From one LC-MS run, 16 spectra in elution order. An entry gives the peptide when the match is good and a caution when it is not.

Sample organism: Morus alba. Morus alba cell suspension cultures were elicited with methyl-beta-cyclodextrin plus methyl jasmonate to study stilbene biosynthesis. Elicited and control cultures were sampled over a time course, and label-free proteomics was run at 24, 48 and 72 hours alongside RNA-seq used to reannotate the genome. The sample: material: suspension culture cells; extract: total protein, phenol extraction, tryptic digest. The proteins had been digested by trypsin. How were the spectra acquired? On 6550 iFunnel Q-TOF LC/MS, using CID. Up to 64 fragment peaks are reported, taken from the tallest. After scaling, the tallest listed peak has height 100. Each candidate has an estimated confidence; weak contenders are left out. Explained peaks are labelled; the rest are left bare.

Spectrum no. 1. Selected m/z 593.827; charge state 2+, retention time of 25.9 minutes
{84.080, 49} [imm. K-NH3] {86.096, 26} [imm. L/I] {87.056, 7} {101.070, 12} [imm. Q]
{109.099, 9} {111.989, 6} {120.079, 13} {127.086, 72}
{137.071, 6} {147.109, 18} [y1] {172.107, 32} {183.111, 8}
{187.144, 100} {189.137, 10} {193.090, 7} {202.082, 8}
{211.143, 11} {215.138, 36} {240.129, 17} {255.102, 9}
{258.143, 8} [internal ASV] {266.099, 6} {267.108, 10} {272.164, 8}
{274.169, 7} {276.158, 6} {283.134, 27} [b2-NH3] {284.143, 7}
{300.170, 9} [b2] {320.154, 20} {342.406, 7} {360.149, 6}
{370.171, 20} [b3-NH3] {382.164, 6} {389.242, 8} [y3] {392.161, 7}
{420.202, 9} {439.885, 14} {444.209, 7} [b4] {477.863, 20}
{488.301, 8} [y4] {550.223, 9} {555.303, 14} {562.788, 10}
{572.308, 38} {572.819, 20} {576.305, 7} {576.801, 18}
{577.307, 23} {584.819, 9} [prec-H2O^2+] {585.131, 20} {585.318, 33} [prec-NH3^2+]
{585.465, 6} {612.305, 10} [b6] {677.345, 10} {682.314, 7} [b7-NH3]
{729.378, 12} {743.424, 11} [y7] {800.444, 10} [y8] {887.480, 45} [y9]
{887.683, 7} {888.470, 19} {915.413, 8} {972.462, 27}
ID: K(+43.01)QSGPASVEIK
Est. probability: 60%
Alternatives: (+43.01)-KQSGPASVEIK (confidence 25%)
Protein match: Protein disulfide-isomerase (L484_013361, W9R743)

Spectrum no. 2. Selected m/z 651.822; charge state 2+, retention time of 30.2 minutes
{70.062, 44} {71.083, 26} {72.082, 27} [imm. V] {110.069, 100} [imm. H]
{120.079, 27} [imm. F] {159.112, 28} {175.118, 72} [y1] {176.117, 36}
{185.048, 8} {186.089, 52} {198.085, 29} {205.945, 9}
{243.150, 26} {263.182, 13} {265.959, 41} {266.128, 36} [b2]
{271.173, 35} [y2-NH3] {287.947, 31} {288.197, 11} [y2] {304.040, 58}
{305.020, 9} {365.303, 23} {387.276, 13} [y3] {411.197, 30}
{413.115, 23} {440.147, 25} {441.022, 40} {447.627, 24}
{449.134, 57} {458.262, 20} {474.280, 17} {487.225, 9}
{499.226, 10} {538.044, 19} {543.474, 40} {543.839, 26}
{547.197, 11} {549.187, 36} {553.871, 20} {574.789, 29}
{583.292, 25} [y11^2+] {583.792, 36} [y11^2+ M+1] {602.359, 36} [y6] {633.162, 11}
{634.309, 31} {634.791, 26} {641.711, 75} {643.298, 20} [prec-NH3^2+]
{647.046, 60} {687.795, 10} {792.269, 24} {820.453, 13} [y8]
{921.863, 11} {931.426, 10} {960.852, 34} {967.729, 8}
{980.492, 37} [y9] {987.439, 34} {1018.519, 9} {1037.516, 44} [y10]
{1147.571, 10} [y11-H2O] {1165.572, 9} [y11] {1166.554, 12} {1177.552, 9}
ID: HQGC(+57.02)FAGGTVLR
Est. probability: 99%
Residues the ladder does not order: F5-A6, G7-T9

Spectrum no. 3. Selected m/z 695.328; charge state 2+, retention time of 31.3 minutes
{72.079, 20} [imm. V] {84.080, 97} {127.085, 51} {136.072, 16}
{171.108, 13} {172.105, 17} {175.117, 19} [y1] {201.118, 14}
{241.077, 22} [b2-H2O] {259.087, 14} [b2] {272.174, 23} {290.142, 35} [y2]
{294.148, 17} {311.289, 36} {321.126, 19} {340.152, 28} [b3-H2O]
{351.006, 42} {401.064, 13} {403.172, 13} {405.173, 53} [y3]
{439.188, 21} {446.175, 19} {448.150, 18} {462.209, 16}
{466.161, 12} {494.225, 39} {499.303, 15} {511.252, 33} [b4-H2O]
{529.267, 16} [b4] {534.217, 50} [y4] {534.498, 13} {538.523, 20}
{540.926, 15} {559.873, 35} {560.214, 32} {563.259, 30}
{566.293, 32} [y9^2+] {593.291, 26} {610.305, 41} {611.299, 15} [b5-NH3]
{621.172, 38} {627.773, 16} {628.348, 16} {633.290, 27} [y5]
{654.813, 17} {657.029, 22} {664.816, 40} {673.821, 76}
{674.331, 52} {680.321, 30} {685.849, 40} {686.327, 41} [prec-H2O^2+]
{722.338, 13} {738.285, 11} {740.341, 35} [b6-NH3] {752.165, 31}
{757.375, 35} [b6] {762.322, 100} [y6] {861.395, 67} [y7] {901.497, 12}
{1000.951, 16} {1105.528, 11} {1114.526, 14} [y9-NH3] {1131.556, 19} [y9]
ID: EEVK(+43.01)VEVEDDR
Est. probability: 90%
Residues the ladder does not order: V3-K4

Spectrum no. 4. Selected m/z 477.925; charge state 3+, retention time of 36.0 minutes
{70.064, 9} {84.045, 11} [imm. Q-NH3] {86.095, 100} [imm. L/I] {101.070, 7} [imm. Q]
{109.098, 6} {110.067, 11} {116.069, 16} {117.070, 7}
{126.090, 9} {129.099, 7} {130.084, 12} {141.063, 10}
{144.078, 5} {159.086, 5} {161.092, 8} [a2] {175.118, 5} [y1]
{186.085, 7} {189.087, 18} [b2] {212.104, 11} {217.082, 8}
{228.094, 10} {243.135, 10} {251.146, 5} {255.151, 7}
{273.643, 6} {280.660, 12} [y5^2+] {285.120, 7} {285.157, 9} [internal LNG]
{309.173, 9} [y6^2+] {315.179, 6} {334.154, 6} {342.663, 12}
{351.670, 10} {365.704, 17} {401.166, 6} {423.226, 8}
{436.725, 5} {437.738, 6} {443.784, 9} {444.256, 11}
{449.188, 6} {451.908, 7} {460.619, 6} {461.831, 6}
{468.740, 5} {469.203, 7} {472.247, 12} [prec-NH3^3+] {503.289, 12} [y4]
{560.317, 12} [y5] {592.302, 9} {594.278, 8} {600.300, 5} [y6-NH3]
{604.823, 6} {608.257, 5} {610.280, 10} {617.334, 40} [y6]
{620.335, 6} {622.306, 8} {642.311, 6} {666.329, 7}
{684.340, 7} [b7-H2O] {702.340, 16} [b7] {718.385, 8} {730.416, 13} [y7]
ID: STLNGTQLGGQSIR
Est. probability: 90%
Protein match: Polyadenylate-binding protein RBP45 (L484_017833, W9QQ20)
Residues the ladder does not order: S1-T2, L3-Q7, Q11-I13

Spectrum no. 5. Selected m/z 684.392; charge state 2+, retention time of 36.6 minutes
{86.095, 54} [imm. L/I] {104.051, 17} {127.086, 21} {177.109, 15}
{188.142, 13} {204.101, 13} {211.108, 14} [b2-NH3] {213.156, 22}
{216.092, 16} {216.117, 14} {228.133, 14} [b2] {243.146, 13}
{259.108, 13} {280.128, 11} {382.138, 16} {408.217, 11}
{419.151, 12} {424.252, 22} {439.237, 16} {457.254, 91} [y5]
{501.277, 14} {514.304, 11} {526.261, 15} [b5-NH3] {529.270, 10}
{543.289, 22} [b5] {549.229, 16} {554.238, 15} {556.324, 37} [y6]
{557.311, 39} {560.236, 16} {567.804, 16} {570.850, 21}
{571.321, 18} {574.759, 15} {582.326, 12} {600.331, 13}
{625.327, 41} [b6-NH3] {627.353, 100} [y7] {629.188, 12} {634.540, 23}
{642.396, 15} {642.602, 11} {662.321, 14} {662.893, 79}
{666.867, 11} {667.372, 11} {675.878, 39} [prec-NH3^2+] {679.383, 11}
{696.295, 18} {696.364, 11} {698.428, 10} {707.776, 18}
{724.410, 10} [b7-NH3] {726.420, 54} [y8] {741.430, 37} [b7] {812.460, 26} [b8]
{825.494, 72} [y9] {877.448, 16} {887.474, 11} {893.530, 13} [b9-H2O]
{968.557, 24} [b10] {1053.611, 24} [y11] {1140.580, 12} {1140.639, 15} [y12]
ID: LNSGK(+43.01)VVAVGPGAR
Est. probability: 90%
Protein match: Protein groES (L484_010016, W9QG08)
Residues the ladder does not order: L1-N2, G4-K5, P11-R14

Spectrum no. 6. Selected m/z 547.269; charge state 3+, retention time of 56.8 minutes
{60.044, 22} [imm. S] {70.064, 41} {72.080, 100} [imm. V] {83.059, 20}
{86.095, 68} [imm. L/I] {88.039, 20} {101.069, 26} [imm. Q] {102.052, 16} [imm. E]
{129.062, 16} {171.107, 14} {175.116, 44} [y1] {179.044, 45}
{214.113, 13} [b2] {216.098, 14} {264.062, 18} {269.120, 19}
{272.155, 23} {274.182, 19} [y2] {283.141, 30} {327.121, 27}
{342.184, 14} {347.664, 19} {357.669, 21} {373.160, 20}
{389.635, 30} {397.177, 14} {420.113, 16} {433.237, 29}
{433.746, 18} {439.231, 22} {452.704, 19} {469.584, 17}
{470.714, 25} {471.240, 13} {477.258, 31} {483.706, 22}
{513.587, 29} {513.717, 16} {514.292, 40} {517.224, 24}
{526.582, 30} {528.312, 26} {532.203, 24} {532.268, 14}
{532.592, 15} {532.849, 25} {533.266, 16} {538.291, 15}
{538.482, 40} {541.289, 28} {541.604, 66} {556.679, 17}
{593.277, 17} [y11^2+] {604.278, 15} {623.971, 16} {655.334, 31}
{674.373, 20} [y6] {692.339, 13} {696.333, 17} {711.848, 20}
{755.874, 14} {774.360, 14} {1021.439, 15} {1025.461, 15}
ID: VNQIGSVTESIEAVR, carrying a calcium ion in place of two protons (+37.947 Da) at an undetermined site
Est. probability: 40%
Alternatives: something else (confidence 60%)

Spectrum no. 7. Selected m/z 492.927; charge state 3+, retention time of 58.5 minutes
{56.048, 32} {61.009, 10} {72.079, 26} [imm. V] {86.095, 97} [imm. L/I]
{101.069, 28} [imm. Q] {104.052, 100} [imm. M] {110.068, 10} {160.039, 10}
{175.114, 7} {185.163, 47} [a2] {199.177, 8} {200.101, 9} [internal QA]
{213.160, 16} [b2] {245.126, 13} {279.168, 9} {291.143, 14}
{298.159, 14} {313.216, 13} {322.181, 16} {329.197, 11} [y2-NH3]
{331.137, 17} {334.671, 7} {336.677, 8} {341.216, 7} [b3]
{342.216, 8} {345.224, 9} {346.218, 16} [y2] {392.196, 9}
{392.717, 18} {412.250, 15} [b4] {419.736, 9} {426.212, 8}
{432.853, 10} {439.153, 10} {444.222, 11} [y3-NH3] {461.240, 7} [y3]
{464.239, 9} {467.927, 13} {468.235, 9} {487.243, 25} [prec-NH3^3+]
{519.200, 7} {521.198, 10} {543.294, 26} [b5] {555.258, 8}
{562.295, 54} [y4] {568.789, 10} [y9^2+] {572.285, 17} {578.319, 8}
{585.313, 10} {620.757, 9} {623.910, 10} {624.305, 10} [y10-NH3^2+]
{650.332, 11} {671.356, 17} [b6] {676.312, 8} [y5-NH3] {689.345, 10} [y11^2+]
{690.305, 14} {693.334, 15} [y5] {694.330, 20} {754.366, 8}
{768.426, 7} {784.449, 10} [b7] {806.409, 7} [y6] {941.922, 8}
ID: VLQAMQLMTDK(+43.01)R
Est. probability: 90%
Protein match: CBS domain-containing protein CBSX3 (L484_022685, W9R5S5)
Residues the ladder does not order: K11-R12

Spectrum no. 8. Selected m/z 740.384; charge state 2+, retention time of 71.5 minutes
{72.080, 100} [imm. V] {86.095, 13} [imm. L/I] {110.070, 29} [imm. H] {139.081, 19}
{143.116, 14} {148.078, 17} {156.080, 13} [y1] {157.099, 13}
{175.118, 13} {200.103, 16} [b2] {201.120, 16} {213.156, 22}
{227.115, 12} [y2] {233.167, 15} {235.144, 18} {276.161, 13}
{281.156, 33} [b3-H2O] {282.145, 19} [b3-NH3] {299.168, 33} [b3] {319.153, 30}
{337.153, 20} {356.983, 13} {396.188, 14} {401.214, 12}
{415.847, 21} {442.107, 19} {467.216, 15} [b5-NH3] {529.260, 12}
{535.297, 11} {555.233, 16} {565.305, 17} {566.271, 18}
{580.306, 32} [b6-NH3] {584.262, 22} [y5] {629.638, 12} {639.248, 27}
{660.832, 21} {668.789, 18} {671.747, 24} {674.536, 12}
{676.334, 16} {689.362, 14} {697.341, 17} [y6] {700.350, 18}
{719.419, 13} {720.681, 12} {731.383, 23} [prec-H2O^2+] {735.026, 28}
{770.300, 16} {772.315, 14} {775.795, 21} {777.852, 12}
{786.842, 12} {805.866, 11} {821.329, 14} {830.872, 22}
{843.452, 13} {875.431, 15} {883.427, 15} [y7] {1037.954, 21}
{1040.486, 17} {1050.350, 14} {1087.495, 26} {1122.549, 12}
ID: QAVANLWIEVEAH
Est. probability: 99%
Protein match: glutathione transferase (L484_009075, W9QWQ9)
Residues the ladder does not order: Q1-A2, A4-L6, E9-E11

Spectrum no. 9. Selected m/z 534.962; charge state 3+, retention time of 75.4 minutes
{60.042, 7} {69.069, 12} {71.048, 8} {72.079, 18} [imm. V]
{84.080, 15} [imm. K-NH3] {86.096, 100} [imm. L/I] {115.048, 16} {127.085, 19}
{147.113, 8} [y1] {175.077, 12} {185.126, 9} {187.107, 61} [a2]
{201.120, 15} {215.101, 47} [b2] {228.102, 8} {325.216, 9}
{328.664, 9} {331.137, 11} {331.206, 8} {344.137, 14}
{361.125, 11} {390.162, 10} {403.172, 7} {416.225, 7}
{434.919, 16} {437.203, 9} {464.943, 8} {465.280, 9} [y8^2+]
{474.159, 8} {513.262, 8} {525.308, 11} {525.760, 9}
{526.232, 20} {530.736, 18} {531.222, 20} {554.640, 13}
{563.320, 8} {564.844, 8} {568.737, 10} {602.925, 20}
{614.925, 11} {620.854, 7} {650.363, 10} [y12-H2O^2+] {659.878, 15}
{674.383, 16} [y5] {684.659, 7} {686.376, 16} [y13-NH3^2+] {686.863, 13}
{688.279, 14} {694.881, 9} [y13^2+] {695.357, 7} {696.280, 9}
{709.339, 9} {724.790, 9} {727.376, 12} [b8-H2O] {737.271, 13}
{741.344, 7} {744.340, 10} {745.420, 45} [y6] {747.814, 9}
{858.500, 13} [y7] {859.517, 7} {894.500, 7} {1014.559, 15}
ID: DVASSITAIANEK(+43.01)LK
Est. probability: 20%
Alternatives: DVASSITAIANEKLK(+43.01) (confidence 15%); something else (confidence 65%)

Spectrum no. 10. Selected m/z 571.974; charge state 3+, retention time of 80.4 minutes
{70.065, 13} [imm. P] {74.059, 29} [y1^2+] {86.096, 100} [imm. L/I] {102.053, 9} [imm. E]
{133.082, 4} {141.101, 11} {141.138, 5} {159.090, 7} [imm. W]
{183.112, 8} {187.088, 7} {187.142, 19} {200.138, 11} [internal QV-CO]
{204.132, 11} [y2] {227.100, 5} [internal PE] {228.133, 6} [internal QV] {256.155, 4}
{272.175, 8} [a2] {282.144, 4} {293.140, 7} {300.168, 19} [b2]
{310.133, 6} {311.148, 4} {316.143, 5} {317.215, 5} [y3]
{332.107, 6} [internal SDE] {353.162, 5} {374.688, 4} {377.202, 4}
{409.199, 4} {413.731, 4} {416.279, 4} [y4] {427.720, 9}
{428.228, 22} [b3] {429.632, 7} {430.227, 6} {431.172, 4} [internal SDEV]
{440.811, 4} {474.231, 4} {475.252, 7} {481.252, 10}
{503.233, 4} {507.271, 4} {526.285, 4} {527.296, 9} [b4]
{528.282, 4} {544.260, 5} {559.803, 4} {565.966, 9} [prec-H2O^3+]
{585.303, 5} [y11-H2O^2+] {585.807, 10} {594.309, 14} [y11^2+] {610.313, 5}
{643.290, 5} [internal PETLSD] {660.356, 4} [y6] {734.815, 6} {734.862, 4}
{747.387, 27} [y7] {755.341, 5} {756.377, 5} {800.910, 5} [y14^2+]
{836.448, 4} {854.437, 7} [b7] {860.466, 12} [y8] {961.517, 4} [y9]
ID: LWQVPETLSDEVLGK
Est. probability: 75%
Alternatives: something else (confidence 25%)

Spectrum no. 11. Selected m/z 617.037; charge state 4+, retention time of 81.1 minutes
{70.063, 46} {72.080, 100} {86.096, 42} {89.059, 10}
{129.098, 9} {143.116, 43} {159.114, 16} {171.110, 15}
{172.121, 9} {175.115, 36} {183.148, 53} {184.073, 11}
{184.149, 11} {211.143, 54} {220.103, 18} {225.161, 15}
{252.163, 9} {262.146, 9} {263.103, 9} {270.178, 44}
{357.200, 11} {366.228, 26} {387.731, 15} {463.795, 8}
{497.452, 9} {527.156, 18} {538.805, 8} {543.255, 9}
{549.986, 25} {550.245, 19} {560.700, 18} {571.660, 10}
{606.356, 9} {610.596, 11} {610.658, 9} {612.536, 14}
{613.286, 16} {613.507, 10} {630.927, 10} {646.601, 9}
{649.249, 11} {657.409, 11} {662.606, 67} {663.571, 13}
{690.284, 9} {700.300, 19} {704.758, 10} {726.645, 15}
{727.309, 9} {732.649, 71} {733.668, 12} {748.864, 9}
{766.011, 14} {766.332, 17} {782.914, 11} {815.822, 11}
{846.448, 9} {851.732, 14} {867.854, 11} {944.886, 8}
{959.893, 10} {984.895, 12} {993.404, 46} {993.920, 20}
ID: unidentified

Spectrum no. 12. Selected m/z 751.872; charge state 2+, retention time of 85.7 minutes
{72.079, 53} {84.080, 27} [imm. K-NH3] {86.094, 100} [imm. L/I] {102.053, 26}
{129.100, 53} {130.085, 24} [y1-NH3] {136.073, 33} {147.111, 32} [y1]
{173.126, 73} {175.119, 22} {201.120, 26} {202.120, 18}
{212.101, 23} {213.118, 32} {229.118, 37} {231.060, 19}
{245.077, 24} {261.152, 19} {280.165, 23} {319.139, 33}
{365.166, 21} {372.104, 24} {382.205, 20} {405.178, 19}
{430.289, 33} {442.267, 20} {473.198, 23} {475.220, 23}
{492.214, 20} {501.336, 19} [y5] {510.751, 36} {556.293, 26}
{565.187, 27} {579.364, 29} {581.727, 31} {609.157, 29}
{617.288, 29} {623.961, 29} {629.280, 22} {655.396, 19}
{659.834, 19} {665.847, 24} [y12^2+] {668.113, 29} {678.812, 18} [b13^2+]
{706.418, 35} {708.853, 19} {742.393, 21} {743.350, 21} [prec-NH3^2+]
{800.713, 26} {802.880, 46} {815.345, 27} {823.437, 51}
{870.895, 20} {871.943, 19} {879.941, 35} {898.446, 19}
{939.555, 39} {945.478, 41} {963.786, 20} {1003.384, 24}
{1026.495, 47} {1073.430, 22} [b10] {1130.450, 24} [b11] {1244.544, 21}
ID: GDDEFGHMLAGILK
Est. probability: 55%
Alternatives: something else (confidence 45%)

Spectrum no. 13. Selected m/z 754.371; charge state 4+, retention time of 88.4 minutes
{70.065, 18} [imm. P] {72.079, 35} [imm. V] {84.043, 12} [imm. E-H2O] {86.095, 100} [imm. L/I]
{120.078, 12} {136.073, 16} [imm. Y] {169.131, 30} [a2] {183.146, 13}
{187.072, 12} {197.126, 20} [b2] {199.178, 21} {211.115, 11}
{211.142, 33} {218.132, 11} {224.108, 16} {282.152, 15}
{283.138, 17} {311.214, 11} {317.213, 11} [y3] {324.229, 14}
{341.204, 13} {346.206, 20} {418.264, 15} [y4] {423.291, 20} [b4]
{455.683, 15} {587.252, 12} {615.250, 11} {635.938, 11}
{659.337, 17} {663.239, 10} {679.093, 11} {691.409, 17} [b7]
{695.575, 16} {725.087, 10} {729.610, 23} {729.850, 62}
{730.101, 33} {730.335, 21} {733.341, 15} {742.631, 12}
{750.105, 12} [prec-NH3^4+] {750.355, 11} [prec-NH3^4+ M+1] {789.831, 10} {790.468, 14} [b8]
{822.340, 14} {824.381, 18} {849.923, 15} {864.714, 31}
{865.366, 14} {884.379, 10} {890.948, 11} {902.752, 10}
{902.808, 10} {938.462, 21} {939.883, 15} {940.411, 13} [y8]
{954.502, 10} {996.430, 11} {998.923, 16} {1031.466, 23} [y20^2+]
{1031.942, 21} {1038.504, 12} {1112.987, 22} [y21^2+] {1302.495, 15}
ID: VPILPGNVYAINDALSAEGAADDYETGLK, carrying a potassium ion in place of a proton (+37.956 Da) at an undetermined site
Est. probability: 40%
Alternatives: something else (confidence 60%)

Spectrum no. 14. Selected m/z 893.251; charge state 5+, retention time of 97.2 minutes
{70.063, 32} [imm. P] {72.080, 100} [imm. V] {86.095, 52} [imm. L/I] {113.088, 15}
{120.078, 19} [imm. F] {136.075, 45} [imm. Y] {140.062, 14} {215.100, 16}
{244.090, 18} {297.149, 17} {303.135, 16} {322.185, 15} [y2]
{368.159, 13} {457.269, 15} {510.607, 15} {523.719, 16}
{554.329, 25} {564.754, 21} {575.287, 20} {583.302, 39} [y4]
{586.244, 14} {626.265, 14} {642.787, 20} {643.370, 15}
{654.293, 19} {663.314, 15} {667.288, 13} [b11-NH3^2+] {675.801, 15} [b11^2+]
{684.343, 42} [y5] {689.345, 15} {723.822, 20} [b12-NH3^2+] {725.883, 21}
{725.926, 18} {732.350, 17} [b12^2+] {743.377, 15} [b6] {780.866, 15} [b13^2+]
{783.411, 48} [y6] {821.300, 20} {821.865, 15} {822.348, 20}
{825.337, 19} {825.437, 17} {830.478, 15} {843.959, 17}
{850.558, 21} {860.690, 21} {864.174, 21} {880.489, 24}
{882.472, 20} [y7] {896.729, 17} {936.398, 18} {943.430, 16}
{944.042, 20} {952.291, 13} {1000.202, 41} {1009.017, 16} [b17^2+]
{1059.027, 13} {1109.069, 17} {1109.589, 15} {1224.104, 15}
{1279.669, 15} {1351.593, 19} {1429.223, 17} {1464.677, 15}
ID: LREETNSNDQYLPPFVIVDEN(+0.98)GKPVGPIVDGDAVVTFNFR
Est. probability: 30%
Alternatives: LREETNSNDQ(+0.98)YLPPFVIVDENGKPVGPIVDGDAVVTFNFR (confidence 15%); LREETNSN(+0.98)DQYLPPFVIVDENGKPVGPIVDGDAVVTFNFR (confidence 15%); LREETNSNDQYLPPFVIVDENGKPVGPIVDGDAVVTFNFR via the M+1 peak (confidence 15%); something else (confidence 25%)

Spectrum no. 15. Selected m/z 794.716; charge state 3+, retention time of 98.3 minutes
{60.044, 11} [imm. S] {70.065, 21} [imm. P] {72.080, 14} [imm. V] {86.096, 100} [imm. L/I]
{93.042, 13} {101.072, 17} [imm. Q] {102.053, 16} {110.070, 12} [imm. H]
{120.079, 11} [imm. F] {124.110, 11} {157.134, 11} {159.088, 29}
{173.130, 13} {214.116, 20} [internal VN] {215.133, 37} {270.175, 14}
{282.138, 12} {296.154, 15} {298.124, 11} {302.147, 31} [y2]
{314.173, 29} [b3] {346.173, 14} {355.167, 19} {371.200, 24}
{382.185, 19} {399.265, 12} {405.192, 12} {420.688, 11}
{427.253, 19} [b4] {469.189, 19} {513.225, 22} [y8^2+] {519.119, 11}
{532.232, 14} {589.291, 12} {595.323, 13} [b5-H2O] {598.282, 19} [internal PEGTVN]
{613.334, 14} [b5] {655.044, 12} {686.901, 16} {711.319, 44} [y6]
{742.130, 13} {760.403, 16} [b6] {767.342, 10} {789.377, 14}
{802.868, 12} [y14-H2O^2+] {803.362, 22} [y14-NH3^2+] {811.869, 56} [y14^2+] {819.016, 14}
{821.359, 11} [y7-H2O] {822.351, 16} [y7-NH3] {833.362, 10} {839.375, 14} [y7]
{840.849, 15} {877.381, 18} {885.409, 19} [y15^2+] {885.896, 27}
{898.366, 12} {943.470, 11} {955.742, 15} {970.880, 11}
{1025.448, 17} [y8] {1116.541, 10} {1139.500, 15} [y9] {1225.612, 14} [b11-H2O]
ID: EIALWFPEGTVNWQSNAHPW
Est. probability: 90%
Protein match: Nucleoside diphosphate kinase (L484_001634, W9SL33)
Residues the ladder does not order: E1-A3, P7-V11, S15-H18, P19-W20

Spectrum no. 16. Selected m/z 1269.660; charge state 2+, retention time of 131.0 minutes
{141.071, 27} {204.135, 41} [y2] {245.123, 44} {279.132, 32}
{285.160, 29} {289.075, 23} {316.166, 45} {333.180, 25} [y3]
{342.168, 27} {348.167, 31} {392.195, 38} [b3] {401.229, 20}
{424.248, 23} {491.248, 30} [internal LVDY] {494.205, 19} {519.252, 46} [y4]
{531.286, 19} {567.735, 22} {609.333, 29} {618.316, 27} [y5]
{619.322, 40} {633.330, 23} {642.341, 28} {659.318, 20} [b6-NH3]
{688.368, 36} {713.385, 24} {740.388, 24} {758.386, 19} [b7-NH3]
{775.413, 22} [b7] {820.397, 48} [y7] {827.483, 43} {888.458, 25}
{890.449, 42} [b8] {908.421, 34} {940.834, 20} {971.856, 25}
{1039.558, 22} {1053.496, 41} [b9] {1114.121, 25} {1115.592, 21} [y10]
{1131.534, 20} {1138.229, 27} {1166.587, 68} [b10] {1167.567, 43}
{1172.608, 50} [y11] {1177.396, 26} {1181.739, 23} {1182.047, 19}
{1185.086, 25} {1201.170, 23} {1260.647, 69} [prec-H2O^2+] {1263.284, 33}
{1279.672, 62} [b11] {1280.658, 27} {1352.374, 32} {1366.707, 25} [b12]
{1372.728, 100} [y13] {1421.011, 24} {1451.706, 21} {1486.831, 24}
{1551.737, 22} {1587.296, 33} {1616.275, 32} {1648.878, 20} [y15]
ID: PFFNGLVDYIISGPVVAMVWEGK
Est. probability: 99%
Protein match: Nucleoside diphosphate kinase (L484_001634, W9SL33)
Residues the ladder does not order: P1-F3, N4-V7, P14-V16, A17-M18, G22-K23